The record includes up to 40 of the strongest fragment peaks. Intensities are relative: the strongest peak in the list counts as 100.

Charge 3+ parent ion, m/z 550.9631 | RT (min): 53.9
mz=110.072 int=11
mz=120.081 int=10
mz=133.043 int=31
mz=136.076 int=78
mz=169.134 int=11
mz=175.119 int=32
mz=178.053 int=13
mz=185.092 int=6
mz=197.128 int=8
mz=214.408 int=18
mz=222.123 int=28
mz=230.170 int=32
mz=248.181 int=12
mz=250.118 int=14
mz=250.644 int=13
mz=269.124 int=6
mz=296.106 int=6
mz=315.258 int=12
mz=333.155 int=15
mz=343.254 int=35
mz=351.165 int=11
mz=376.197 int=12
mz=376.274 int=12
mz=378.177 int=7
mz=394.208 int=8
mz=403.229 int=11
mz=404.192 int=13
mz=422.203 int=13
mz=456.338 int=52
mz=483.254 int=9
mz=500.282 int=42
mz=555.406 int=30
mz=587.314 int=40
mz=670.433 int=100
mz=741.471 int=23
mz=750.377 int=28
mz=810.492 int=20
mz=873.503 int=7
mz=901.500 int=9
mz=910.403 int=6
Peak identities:
mz,ion
133.04,imm. C(cam)
136.08,imm. Y
169.13,internal PV-28
175.12,y(1)
185.09,internal SP
197.13,internal PV
230.17,whole tag
250.64,y(4)^2
315.26,a(1)
343.25,b(1)
403.23,y(3)
456.34,b(2)
483.25,y(4)-17
500.28,y(4)
555.41,b(3)
587.31,y(5)
670.43,b(4)
741.47,b(5)
750.38,y(6)
873.50,a(6)
901.50,b(6)
910.40,y(7)
Shortlist: {"(tmt)-LLVDAC(cam)YSPVER": "99%"}
Molecular formula: C70[13C]4H120N17[15N]O22S; Theoretical neutral mass: 1649.8650 Da; Backbone bonds with an ion: 10 of 11; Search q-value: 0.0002

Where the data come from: The digest was prepared with trypsin.